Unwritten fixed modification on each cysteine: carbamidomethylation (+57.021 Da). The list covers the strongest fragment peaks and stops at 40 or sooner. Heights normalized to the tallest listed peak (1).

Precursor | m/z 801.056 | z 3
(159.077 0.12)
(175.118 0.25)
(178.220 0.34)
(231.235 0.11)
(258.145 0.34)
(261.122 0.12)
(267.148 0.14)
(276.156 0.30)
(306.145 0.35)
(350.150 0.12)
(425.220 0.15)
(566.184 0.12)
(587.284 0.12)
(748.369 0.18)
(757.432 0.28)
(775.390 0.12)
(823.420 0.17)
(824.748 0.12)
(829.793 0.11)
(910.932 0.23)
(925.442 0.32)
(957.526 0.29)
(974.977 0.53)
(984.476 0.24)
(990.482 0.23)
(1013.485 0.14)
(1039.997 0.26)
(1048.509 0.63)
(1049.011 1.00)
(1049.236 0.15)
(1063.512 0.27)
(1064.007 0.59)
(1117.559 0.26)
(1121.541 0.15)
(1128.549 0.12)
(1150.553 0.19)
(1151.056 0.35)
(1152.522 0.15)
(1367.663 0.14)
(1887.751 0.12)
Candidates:
- TGFFVNRPDSYCSILRPDEK (0.99)
Matched intensity: 66%
Bond coverage: 11 of 19
Species: Homo sapiens
Precursor neutral mass: 2400.146 Da
Fragment assignments:
mz,ion
159.077,b2+
258.145,y2-H2O+
276.156,y2+
306.145,b3+
748.369,y18+++
757.432,y6+
925.442,y15++
957.526,y8+
974.977,y16++
1039.997,y17-NH3++
1048.509,y17++
1049.011,y17++ 13C
1063.512,b18++
1064.007,b18++ 13C
1117.559,y9+
1121.541,b10+
1150.553,y19++
1151.056,y19++ 13C
1367.663,y11+

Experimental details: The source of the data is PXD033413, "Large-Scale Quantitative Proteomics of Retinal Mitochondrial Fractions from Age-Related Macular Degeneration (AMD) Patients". This sample is of Homo sapiens origin. Sample conditions: material: retinal pigment epithelium, organelle-enriched fraction; clinical group: early AMD (Minnesota Grading System stage 2). Proteolysis was carried out with trypsin. MS used: Orbitrap Fusion Lumos.